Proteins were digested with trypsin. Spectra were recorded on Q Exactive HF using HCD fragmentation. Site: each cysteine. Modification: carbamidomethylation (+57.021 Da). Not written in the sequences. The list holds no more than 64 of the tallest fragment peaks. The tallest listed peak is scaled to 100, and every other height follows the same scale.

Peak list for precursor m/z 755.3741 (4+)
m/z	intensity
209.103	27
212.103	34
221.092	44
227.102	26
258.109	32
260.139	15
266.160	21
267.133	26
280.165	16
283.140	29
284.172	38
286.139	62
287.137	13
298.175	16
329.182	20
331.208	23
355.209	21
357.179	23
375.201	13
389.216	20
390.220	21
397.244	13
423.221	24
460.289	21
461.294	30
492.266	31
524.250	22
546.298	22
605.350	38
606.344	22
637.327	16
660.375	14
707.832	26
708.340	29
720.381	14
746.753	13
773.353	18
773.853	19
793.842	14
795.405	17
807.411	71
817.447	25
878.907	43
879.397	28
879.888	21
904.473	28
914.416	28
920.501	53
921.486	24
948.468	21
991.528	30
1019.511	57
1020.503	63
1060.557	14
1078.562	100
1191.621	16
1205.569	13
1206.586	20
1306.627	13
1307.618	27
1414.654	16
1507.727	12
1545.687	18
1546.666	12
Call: VADALTNAVAHVDDMPNALSALSDLHAHK with a sodium ion in place of a proton (+21.982 Da); the site is not settled
Probability: 0.90
Measured neutral mass: 3017.467 Da
Explained peaks: {"y10": 1078.562, "y7": 807.411, "b3": 286.139, "y8": 920.501, "b17^2": 878.907, "y5": 605.350, "y2": 284.172, "internal ADA": 258.109, "y4": 492.266, "y9": 991.528, "internal PNA": 283.140, "b18^2": 914.416, "b14^2": 707.832, "b4": 357.179, "y2-18": 266.160, "y3": 355.209, "a4": 329.182, "b15^2+i": 773.853, "b15^2": 773.353, "b15": 1545.687, "b14": 1414.654, "y6": 720.381, "y10-18": 1060.557, "internal TNA": 287.137}